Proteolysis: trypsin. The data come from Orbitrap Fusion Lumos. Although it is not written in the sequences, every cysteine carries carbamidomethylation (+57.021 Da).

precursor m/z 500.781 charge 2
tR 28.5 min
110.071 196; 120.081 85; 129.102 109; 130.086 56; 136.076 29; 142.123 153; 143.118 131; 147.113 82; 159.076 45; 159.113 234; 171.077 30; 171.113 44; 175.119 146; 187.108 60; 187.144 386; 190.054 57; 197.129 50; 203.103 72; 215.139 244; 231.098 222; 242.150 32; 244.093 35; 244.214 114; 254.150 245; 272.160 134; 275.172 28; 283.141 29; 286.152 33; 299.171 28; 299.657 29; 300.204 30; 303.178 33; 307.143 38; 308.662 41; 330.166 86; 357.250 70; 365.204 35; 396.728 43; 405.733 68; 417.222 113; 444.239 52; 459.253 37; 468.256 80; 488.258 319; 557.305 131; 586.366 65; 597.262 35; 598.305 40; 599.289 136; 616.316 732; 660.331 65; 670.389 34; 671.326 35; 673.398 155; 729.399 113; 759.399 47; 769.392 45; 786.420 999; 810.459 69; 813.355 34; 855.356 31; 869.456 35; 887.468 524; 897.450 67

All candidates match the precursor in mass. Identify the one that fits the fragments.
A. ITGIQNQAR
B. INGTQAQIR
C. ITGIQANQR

C, peptide ITGIQANQR. Looking at matched b and y ions, we get 11 for A, 3 for B and 13 for C.

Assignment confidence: near certain
Peak annotations:
y(1)	175.119
y(2)	303.178
y(3)	417.222
y(4)	488.258
y(5)	616.316
y(5)++	308.662
y(6)	729.399
y(6)++	365.204
y(7)	786.420
y(8)	887.468
y(8)++	444.239
b(2)	215.139
b(3)	272.160
y(2)-NH3	286.152
y(5)-NH3	599.289
y(7)-NH3	769.392
y(8)-H2O	869.456
b(2)-H2O	197.129
b(3)-H2O	254.150
a(2)	187.144
int(GI-CO)	143.118
int(TG)	159.076
int(GI)	171.113
int(IQ)	242.150
int(GIQ)	299.171